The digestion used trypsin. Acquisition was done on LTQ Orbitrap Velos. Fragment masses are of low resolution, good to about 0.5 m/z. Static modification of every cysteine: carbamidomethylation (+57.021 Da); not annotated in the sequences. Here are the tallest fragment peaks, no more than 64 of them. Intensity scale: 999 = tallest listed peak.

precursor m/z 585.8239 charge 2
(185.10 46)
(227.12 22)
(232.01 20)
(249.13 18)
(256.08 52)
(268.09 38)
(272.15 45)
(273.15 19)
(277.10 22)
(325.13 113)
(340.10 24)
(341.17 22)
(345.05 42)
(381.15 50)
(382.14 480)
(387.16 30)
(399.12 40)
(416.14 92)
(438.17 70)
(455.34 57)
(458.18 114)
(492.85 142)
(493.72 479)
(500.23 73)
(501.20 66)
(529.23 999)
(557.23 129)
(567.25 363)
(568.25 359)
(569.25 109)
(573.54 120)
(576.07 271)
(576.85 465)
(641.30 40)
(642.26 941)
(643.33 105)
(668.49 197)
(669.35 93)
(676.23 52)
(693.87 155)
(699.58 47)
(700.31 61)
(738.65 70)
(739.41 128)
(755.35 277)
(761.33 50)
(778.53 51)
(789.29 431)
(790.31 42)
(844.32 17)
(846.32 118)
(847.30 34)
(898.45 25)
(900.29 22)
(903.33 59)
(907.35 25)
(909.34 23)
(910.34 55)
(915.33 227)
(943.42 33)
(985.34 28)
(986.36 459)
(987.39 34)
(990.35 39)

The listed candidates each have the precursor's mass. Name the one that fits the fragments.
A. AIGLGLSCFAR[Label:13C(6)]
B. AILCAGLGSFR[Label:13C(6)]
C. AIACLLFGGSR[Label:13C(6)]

It's C: AIACLLFGGSR[Label:13C(6)]. Match counts for b and y ions: 5 for A, 8 for B and 17 for C.

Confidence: 99%
What each peak is: 185.10 (b2), 256.08 (b3), 268.09 (y2), 325.13 (y3), 382.14 (y4), 416.14 (b4), 458.18 (y8++), 493.72 (y9++), 529.23 (y5), 576.85 (precursor-H2O++), 642.26 (y6), 643.33 (y6 M+1), 755.35 (y7), 761.33 (a7), 789.29 (b7), 790.31 (b7 M+1), 846.32 (b8), 847.30 (b8 M+1), 898.45 (y8-NH3), 903.33 (b9), 915.33 (y8), 986.36 (y9), 987.39 (y9 M+1), 990.35 (b10)